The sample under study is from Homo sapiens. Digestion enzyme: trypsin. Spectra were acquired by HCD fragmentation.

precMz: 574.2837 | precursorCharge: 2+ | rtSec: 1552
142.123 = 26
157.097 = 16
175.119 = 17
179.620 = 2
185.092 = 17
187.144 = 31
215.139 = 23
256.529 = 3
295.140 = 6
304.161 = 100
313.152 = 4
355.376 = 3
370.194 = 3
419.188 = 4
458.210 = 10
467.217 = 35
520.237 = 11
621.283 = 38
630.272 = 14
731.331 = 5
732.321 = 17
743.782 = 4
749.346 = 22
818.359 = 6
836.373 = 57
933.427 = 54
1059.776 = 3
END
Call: ITPSQTTDER, probability 99%
Error: +1.0 ppm
Matched intensity: 92%
From protein: Collagen alpha-1(IX) chain (COL9A1, P20849)
Species: Homo sapiens
Peaks accounted for: PS-CO internal at 157.097, y(1) at 175.119, PS internal at 185.092, a(2) at 187.144, b(2) at 215.139, PSQ-H2O internal at 295.140, y(2) at 304.161, PSQ internal at 313.152, y(3) at 419.188, y(8)-H2O++ at 458.210, y(8)++ at 467.217, y(4) at 520.237, y(5) at 621.283, PSQTTD internal at 630.272, y(6)-H2O at 731.331, y(6)-NH3 at 732.321, y(6) at 749.346, y(7)-H2O at 818.359, y(7) at 836.373, y(8) at 933.427